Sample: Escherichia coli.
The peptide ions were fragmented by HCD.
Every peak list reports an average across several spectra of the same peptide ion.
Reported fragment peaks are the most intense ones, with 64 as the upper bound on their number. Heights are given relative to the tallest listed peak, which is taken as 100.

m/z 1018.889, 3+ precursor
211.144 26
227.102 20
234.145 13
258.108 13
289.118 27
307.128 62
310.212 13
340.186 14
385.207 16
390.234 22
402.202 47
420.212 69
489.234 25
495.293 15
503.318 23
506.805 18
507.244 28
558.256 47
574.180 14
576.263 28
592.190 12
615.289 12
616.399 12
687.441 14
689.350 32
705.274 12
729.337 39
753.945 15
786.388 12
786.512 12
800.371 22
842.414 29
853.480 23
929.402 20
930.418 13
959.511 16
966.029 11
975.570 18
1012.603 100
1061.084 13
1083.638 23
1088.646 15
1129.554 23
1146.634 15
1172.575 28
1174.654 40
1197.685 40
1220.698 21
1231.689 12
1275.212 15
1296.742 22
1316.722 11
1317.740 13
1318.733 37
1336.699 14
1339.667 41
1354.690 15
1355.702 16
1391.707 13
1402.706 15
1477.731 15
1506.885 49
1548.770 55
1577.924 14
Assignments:
234.145  y2 +SK
390.234  y4 +GV
503.318  y5 +L
616.399  y6 +I
687.441  y7 +A
786.512  y8 +V
1012.603  y10 +PE
506.805  y10++
1083.638  y11 +A
1197.685  y12 +N
1296.742  y13 +V
1506.885  y15 +PI
753.945  y15++
1577.924  y16 +A
1061.084  y21++
1174.654  y24++ +GGL
307.128  b2 +(cm)-FT
420.212  b3 +I
507.244  b4 +S
1477.731  b14
1548.770  b15 +A
289.118  b2-H2O
402.202  b3-H2O
489.234  b4-H2O
576.263  b5-H2O
689.350  b6-H2O
211.144  internal PI
227.102  internal PE
310.212  internal PIV
495.293  internal PIVNA
Match: (cm)-FTISSIGGLGTTHFAPIVNAPEVAILGVSK (prob. 99%)
Calculated monoisotopic mass: 3053.6437 Da
Intensity explained: 58%
Source protein: Dihydrolipoyllysine-residue acetyltransferase component of pyruvate dehydrogenase complex (aceF, P06959)
Position in protein: 548-577
Residues the ladder does not order: F1-T2, S5-I6, G7-L9, G10-F14, P16-I17, P21-E22, G27-V28, S29-K30